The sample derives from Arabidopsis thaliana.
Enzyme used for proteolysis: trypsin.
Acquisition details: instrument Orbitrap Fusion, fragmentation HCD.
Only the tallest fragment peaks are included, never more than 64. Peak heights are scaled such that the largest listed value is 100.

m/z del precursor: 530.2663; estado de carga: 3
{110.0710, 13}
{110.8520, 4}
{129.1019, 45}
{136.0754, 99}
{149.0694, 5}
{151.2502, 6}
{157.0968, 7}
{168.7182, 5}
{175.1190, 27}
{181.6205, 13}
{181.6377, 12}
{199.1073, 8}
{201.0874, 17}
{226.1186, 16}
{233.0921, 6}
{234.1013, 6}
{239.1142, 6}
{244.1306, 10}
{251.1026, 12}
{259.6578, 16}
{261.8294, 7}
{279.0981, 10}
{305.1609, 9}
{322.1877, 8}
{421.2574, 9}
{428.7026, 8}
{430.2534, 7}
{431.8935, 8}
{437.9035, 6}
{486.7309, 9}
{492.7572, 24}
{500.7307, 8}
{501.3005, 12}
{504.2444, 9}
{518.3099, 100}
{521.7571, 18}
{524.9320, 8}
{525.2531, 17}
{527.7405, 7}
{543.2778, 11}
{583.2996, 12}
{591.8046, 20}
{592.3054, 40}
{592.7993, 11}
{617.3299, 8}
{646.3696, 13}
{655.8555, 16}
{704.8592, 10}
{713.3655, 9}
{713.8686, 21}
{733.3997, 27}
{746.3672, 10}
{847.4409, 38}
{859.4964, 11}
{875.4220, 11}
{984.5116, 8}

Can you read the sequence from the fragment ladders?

The uncharged mass of the precursor at m/z 530.2663 (3+) is 1587.777 Da.

The y series is read from the C-terminus and starts from water plus a proton (19.018):
y1 175.1190: +156.1012 = R
y2 322.1877: +147.0687 = F
y3 421.2574: +99.0697 = V
y4 518.3099: +97.0525 = P
y5 646.3696: +128.0597 = Q
y6 733.3997: +87.0301 = S
y7 847.4409: +114.0412 = N
y8 984.5116: +137.0707 = H
The last y ion falls 604.27 short of MH+, which corresponds to a gap that this step does not resolve

b ladder (N-terminus first), start = proton (1.007):
b2 279.0981: +278.0908 = a gap (could be D + Y, or F + M, or M + M(+15.99), in either order)
b4 504.2444: +225.1463 = a gap (could be K + P, in either order)

Given the precursor mass, the b ion at 504.2444 and the y ion at 984.5116 break bonds that are 101.04 apart: T

That gives (278.0908 Da)(225.1463 Da)THNSQPVFR; these steps do not settle the rest.

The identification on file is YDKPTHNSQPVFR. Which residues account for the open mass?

YD weighs 278.090, for the gap of 278.0908.
KP weighs 225.148, for the gap of 225.1463.
Its calculated mass is 1587.779 Da, and the precursor gives 1587.777.

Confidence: 0.99
Labelled peaks: 110.0710 -> H immonium, 136.0754 -> Y immonium, 175.1190 -> y1, 199.1073 -> internal PT, 226.1186 -> internal QP, 239.1142 -> internal TH, 244.1306 -> internal DK, 251.1026 -> a2, 259.6578 -> y4++, 279.0981 -> b2, 305.1609 -> y2-NH3, 322.1877 -> y2, 421.2574 -> y3, 428.7026 -> b7++, 492.7572 -> y8++, 504.2444 -> b4, 518.3099 -> y4, 543.2778 -> y9++, 591.8046 -> y10++, 646.3696 -> y5, 655.8555 -> y11++, 704.8592 -> y12-NH3++, 713.3655 -> y12++, 733.3997 -> y6, 847.4409 -> y7, 984.5116 -> y8